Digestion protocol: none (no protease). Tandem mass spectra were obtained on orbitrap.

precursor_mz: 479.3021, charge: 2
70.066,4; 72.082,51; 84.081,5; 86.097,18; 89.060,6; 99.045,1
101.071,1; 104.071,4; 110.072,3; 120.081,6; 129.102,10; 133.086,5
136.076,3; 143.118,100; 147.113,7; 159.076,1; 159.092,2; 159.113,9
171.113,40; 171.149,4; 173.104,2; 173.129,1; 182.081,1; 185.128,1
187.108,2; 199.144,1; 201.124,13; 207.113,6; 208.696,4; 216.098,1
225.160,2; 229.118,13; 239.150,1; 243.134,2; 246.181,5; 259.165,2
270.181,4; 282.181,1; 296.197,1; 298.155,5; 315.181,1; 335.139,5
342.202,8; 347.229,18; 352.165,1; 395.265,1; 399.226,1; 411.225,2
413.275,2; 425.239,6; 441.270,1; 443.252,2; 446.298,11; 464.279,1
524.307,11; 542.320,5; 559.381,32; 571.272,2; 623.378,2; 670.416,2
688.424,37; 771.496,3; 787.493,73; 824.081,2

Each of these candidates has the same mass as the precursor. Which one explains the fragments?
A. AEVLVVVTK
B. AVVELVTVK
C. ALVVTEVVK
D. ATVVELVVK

It's B: AVVELVTVK.

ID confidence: almost certain, 99%
Fragment matches:
ion	m/z
y1	147.11
y2	246.18
y3	347.23
y4	446.30
y5	559.38
y6	688.42
y7	787.49
b2	171.11
b3	270.18
b4	399.23
y1-18	129.10
y6-18	670.42
a2	143.12
int. VV-28	171.15
int. VT-28	173.13
int. VV	199.14
int. VT	201.12
int. VE	229.12
int. EL	243.13
int. VEL	342.20
int. LVTV	413.28
int. VVEL	441.27
int. ELVT	443.25
imm V	72.08
imm K-17	84.08
imm L/I	86.10